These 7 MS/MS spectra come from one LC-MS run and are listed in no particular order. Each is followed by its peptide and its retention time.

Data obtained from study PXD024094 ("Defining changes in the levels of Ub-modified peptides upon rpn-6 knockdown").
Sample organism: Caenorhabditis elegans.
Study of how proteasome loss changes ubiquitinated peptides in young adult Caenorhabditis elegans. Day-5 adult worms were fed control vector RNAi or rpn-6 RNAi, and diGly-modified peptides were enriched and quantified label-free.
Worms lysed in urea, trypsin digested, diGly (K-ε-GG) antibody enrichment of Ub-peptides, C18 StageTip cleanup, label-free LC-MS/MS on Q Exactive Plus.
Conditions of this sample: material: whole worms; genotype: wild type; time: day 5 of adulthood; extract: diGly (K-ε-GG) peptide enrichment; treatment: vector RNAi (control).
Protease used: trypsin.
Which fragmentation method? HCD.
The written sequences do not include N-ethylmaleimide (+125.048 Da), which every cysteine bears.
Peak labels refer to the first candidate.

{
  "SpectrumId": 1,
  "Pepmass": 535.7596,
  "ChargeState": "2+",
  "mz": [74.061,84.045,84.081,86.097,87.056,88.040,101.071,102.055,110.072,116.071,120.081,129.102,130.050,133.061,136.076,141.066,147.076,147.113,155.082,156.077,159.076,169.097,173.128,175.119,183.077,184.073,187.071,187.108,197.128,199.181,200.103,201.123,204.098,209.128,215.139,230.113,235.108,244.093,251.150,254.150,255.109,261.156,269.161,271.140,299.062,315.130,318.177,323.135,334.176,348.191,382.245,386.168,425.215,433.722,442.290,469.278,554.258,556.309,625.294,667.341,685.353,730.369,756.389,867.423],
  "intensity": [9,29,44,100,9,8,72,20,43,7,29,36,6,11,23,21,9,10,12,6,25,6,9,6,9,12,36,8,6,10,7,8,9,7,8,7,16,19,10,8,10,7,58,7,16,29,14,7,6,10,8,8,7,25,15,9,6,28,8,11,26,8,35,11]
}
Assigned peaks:
imm. E-18: 84.045
imm. L/I: 86.097
imm. D: 88.040
imm. Q: 101.071
imm. E: 102.055
imm. H: 110.072
a2: 159.076
int(SL-28): 173.128
b2: 187.071
int(QA): 200.103
int(SL): 201.123
int(DQ): 244.093
y2-18: 251.150
y2: 269.161
b3: 315.130
y6-18^2: 334.176
y3: 382.245
b4: 386.168
int(SSLH): 425.215
y8-18^2: 433.722
y4: 469.278
y5: 556.309
y6-18: 667.341
y6: 685.353
y7: 756.389
y8-17: 867.423
Proposed sequence: ADQAESSLHL [99%]
Recorded at 46.4 min

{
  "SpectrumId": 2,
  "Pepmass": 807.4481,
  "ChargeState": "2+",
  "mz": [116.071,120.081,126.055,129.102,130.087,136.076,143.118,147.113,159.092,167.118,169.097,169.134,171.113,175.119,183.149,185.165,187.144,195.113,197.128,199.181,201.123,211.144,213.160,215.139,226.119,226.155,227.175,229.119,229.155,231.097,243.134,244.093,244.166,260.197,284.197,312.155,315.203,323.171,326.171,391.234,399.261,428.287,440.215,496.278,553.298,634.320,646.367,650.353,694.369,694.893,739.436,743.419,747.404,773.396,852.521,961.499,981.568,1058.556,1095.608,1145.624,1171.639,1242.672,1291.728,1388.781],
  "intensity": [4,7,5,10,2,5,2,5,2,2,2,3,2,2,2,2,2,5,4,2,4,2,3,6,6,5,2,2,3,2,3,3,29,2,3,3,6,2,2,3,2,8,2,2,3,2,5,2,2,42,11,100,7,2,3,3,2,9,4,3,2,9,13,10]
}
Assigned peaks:
y1-18: 129.102
y1-17: 130.087
y1: 147.113
int(PP-28): 167.118
int(AP): 169.097
int(PV-28): 169.134
int(IP-28): 183.149
int(PP): 195.113
int(PV): 197.128
int(DI-28): 201.123
int(IP): 211.144
int(EI-28): 215.139
b3: 226.119
y2-18: 226.155
int(DI): 229.119
int(EI): 243.134
int(NE): 244.093
y2: 244.166
int(PVD): 312.155
y3: 315.203
b4: 323.171
int(PPPV): 391.234
y4: 428.287
int(PVNE): 440.215
int(PVDIA): 496.278
int(PVNEI): 553.298
int(PPPVNE): 634.320
y12^2: 646.367
int(PPVNEI): 650.353
y13^2: 694.893
y7: 739.436
y14^2: 743.419
y8: 852.521
y9: 981.568
y10: 1095.608
y12: 1291.728
y13: 1388.781
Proposed sequence: GAPPPVNEIPVDIAPK [99%]
Recorded at 67.5 min

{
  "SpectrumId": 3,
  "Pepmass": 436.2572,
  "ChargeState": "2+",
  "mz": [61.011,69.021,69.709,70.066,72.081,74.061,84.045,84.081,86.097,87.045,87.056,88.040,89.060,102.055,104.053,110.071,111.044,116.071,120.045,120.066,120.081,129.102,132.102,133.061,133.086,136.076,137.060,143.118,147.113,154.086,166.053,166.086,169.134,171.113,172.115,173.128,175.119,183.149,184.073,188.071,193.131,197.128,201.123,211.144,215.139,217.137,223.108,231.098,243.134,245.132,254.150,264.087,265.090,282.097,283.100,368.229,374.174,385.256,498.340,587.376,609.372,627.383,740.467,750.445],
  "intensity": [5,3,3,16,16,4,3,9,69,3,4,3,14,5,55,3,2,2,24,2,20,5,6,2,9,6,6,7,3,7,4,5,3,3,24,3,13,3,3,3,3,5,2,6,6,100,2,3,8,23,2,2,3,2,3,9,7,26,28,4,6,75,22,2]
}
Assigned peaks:
imm. P: 70.066
imm. E-18: 84.045
imm. L/I: 86.097
imm. E: 102.055
imm. M: 104.053
y1: 175.119
int(LP-28): 183.149
int(LP): 211.144
int(LE-28): 215.139
a2: 217.137
int(LE): 243.134
b2: 245.132
y3-17: 368.229
b3: 374.174
y3: 385.256
y4: 498.340
y5-18: 609.372
y5: 627.383
y6: 740.467
Proposed sequence: MLELPLR [98%]
Recorded at 66.0 min

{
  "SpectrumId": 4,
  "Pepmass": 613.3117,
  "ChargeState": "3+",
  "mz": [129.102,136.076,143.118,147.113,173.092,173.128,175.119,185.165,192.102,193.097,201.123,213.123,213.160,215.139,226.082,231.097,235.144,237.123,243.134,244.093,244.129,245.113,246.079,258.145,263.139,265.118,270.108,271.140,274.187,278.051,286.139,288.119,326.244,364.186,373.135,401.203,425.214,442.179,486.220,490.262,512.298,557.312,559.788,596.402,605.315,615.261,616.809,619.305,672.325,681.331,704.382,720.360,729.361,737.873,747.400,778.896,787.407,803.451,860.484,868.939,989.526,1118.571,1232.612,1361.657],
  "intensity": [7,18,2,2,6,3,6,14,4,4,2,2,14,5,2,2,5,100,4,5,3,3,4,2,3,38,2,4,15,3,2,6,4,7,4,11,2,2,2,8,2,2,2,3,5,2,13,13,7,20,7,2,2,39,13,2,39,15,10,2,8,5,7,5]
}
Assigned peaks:
imm. Y: 136.076
y1: 175.119
int(VL-28): 185.165
int(VL): 213.160
int(LE-28): 215.139
int(EN-18): 226.082
int(YV-28): 235.144
a2: 237.123
int(LE): 243.134
int(EN): 244.093
int(KE): 258.145
int(YV): 263.139
b2: 265.118
y2: 274.187
b3: 364.186
int(ENE): 373.135
int(LENE): 486.220
y4: 490.262
y9^2: 559.788
y10^2: 616.809
y5: 619.305
y11-18^2: 672.325
y11^2: 681.331
b6: 720.360
y12-17^2: 729.361
y12^2: 737.873
y6: 747.400
y13-17^2: 778.896
y13^2: 787.407
y7: 860.484
y14^2: 868.939
y8: 989.526
y9: 1118.571
y10: 1232.612
y11: 1361.657
Proposed sequence: TYVLENEELKESEVR [99%]
Recorded at 47.6 min

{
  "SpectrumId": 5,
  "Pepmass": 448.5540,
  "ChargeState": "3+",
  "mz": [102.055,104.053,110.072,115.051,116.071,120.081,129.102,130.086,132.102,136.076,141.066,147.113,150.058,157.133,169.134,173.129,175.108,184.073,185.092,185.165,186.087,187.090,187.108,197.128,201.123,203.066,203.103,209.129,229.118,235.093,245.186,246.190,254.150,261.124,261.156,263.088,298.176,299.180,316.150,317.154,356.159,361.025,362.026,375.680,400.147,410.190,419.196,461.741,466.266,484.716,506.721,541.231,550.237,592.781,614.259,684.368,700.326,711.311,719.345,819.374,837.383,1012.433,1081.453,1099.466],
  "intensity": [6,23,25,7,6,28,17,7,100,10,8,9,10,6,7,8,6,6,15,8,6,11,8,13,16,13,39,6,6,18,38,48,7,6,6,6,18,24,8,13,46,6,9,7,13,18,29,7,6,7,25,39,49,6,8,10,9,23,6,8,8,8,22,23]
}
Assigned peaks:
imm. E: 102.055
imm. M: 104.053
imm. H: 110.072
y1: 132.102
a2: 235.093
y2: 245.186
b2: 263.088
b3: 400.147
b8^2: 506.721
b9-18^2: 541.231
b9^2: 550.237
b8: 1012.433
b9-18: 1081.453
b9: 1099.466
Proposed sequence: MMHTRPEESLL [98%]
Recorded at 46.1 min

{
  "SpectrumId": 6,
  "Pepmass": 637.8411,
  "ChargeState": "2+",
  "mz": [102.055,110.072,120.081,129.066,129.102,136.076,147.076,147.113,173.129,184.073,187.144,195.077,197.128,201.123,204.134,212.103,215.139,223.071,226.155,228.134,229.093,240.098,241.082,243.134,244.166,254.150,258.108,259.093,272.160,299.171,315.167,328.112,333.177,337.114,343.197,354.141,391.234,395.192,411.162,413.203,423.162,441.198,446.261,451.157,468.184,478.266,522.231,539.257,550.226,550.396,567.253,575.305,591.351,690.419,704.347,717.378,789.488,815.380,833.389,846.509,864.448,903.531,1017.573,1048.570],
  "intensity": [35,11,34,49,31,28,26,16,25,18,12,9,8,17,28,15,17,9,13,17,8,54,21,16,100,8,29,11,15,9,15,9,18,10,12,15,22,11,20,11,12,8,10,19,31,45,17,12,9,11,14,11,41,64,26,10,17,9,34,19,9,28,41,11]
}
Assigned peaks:
a1: 102.055
imm. F: 120.081
y1-18: 129.102
y1: 147.113
int(IS-28): 173.129
int(IS): 201.123
y2-18: 226.155
int(NGG): 229.093
b2-18: 240.098
b2-17: 241.082
y2: 244.166
b2: 258.108
b3-18: 354.141
y3: 391.234
b4-18: 411.162
b5-18: 468.184
y4: 478.266
b6-18: 567.253
y5: 591.351
y6: 690.419
y7: 789.488
y8: 846.509
y9: 903.531
y10: 1017.573
Proposed sequence: EQNGGVVISFPK [99%]
Recorded at 59.6 min

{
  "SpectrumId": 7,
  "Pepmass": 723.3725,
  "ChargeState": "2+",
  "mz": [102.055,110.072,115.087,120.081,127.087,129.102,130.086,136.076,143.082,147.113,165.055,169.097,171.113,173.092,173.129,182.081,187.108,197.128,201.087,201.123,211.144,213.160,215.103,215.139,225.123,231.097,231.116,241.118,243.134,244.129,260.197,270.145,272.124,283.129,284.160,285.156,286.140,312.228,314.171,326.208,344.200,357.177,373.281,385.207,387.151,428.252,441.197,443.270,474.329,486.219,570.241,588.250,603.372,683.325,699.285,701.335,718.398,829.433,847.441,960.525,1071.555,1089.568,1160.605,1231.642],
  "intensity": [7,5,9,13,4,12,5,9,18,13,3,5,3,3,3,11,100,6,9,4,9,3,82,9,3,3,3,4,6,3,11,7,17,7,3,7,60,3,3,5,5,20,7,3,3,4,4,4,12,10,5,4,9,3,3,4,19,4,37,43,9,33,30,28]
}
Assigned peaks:
imm. E: 102.055
int(AA-28): 115.087
y1-18: 129.102
y1-17: 130.086
int(AA): 143.082
y1: 147.113
int(VA): 171.113
int(AE-28): 173.092
a2: 187.108
int(TL-18): 197.128
int(AE): 201.087
b2: 215.103
int(TL): 215.139
int(EL-18): 225.123
int(ET): 231.097
int(EL): 243.134
y2: 260.197
int(AAE): 272.124
b3: 286.140
int(AEL): 314.171
b4: 357.177
y3: 373.281
int(AAEL): 385.207
y4: 474.329
b5: 486.219
y5: 603.372
y6: 718.398
y7-18: 829.433
y7: 847.441
y8: 960.525
y9-18: 1071.555
y9: 1089.568
y10: 1160.605
y11: 1231.642
Proposed sequence: DVAAELEDETLLK [99%]
Recorded at 71.7 min